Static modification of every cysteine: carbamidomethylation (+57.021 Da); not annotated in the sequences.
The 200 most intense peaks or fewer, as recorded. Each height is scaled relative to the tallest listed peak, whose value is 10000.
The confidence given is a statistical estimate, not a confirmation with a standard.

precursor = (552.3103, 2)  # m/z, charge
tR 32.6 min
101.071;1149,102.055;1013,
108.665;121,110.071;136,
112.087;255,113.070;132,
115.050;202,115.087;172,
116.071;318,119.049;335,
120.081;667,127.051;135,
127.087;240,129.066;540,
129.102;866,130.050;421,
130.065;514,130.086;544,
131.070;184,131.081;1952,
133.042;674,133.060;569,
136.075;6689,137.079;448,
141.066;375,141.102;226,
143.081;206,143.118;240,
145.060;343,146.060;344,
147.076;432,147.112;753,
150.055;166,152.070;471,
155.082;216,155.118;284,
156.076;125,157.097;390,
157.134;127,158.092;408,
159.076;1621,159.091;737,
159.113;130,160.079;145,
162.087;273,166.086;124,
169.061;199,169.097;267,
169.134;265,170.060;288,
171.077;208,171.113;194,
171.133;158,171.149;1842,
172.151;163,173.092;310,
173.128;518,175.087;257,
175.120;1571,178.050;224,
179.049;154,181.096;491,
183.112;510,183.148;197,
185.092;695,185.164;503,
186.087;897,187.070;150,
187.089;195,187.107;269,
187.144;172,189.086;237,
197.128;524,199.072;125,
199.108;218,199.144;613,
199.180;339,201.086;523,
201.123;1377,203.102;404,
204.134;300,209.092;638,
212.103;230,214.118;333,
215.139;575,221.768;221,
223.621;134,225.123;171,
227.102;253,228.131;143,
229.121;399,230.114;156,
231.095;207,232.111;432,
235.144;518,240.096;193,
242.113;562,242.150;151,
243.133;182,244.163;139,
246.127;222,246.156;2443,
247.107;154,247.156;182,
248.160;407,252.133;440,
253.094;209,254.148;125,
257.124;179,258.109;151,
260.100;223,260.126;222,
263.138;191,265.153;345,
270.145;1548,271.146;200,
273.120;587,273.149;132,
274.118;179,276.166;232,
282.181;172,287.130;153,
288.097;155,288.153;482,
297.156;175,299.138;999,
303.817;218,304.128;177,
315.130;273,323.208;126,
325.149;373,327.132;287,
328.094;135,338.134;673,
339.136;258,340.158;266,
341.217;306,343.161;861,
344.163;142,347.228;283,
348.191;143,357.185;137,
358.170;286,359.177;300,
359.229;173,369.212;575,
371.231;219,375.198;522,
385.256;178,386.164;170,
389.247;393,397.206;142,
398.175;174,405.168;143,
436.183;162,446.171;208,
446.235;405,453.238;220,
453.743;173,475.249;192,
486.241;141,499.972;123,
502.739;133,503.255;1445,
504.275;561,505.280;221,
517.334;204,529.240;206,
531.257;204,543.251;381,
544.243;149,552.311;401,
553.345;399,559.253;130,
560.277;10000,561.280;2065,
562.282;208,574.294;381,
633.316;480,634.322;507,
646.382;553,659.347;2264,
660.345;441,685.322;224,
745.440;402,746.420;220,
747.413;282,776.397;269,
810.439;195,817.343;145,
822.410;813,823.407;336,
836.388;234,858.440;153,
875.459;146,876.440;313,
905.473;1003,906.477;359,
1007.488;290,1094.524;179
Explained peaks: 147.112 = y1+ +K, 248.160 = y2+ +T, 347.228 = y3+ +V, 517.334 = y5+ +GI, 646.382 = y6+ +E, 745.440 = y7+ +V, 905.473 = y8+ +C, 453.238 = y8++, 199.144 = b2+ +VV, 359.177 = b3+ +C, 129.102 = y1-H2O+, 130.086 = y1-NH3+, 171.149 = a2+, 552.311 = prec++, 102.055 = imm E, 133.042 = imm C(cam), 172.151 = a2+ isotope, 453.743 = y8++ isotope, 906.477 = y8+ isotope
Proposed peptide: VVCVEGIVTK, 75%

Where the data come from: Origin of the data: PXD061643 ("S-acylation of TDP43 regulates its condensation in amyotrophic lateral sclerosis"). The sample under study is from Homo sapiens. Sample conditions: strain: SH-SY5Y; material: cells; genotype: TurboID-TDP43 wild type; extract: streptavidin pull-down. Cleavage enzyme: trypsin. Fragmentation by HCD; spectra measured on Q Exactive.